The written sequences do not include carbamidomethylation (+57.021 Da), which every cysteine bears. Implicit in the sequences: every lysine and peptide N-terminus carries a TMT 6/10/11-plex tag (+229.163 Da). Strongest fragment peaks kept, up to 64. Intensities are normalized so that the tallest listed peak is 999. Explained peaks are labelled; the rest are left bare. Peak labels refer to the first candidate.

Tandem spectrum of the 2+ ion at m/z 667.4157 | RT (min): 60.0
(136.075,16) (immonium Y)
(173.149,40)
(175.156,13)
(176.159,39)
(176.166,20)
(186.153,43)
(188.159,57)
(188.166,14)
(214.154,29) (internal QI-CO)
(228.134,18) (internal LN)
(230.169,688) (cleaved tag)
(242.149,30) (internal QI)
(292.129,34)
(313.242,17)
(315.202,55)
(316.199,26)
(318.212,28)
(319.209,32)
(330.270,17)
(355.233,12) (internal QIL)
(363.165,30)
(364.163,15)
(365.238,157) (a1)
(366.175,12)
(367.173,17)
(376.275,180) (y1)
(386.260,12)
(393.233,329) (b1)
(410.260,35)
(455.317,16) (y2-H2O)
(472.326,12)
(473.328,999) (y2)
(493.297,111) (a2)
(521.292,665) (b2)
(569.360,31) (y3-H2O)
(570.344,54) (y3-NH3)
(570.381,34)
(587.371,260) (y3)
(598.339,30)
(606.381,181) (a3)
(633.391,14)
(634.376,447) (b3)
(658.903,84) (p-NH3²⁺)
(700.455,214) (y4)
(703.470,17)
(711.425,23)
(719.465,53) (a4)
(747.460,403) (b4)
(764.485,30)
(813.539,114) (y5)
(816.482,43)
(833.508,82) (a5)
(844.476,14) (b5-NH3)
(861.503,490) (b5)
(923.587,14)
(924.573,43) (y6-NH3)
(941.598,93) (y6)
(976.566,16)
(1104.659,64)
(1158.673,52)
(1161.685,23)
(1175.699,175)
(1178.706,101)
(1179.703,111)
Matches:
* YQILNPK (firm)
Molecular formula: C57[13C]8H106N12[15N]2O15; Calculated monoisotopic mass: 1332.8171 Da; Precursor mass error: -0.2 ppm; Explained intensity: 82%; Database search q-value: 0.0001; From protein: Isoform 11c of Myosin heavy chain, muscle (Mhc, P05661-11); Protein positions: 723-729; Protein's organism: Drosophila melanogaster; Stretches of unproven order: none

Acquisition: Sampled organism(s): Drosophila melanogaster. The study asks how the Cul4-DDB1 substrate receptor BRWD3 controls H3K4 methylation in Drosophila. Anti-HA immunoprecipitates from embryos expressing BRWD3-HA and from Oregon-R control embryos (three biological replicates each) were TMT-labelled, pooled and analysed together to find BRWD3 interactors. Sample conditions: material: embryos; time: 18-24 h after egg laying; extract: anti-HA immunoprecipitation; mixed conditions: BRWD3-HA IP and Oregon-R control IP, 3 replicates each. Enzyme used for proteolysis: trypsin. Tandem mass spectra were obtained on Orbitrap Fusion by means of HCD fragmentation.